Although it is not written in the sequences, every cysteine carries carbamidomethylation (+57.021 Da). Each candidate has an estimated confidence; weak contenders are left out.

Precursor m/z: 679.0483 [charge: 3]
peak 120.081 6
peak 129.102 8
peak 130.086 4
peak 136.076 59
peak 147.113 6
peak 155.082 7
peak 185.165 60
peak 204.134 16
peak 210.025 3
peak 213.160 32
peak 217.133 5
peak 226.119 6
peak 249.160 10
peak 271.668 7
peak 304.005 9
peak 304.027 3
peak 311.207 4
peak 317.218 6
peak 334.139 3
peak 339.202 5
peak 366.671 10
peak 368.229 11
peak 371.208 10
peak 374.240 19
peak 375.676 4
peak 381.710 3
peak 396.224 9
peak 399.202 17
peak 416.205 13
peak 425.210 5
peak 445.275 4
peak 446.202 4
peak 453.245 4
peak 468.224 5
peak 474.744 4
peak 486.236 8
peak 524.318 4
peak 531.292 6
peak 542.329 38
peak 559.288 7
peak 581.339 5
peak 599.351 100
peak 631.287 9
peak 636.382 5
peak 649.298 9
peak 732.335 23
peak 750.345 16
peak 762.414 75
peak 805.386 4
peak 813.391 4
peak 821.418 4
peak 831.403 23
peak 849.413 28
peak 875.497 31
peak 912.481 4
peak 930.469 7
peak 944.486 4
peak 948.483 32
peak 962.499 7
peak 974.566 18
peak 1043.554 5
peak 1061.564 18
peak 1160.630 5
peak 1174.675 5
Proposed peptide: VLPGPFSYTVVLYGPAGLGK
Match probability: 0.99
Modifications: none; Elemental formula: C99H151N21O25; Error: +2.0 ppm; Explained intensity: 68%; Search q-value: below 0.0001; Protein match: NACHT, LRR and PYD domains-containing protein 2 (NLRP2, Q9NX02); Position in protein: 200-219; Taxon: Homo sapiens; Precursor neutral mass: 2034.123 Da; Order taken from the database: V1-L2, P3-Y8
Interpreted peaks:
m/z 120.081: imm(F)
m/z 129.102: y1-H2O+
m/z 130.086: y1-NH3+
m/z 136.076: imm(Y)
m/z 147.113: y1+
m/z 155.082: int PG
m/z 185.165: a2+
m/z 204.134: y2+
m/z 213.160: b2+
m/z 226.119: int GPA
m/z 271.668: y6++
m/z 317.218: y3+
m/z 339.202: int PAGL
m/z 374.240: y4+
m/z 381.710: y8++
m/z 396.224: int PAGLG
m/z 399.202: int PGPF
m/z 445.275: y5+
m/z 486.236: int PGPFS
m/z 542.329: y6+
m/z 599.351: y7+
m/z 649.298: int PGPFSY
m/z 762.414: y8+
m/z 875.497: y9+
m/z 944.486: b9-H2O+
m/z 962.499: b9+
m/z 974.566: y10+
m/z 1043.554: b10-H2O+
m/z 1061.564: b10+
m/z 1160.630: b11+
m/z 1174.675: y12+

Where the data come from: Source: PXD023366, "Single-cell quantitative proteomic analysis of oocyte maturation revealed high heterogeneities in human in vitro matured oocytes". Species sampled: Homo sapiens. Peptides were generated by digestion with trypsin. Instrument and fragmentation method: Q Exactive HF, HCD.